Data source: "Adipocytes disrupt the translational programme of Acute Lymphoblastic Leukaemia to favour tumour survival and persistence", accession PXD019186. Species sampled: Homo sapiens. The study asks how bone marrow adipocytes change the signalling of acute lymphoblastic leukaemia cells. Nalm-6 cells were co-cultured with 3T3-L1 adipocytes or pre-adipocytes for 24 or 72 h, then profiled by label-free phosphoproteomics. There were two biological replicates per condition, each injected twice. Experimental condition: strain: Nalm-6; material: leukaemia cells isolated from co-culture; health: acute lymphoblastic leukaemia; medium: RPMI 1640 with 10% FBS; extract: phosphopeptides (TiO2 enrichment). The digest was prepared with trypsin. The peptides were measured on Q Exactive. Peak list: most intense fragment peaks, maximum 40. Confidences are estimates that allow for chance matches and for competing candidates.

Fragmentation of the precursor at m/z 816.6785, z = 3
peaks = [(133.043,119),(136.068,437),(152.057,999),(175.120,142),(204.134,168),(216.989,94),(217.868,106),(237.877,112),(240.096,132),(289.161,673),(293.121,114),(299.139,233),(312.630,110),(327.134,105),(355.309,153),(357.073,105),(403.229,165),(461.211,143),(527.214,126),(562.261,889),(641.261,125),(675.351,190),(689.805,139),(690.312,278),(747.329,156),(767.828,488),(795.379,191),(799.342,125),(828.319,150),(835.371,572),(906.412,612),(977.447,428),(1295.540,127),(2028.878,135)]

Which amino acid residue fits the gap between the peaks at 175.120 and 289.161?
The separation is 114.041, consistent with asparagine (N) at residue mass 114.043.

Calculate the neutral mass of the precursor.
Result 2447.014 Da; calc: (m/z − 1.00728) × 3.

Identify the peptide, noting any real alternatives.
- YYEQNEQPTGTC(cam)AAC(cam)ITGDNR, firm

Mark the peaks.
Imm-C(cam) 133.043, y1 175.120, y2 289.161, a2 299.139, b2 327.134, y4 461.211, y5 562.261, y6 675.351, y13-H2O^2 689.805, y14^2 747.329, y7 835.371, y8 906.412, y9 977.447, y12 1295.540

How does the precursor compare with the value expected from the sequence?
Calculated m/z: 816.6779; error: +0.8 ppm.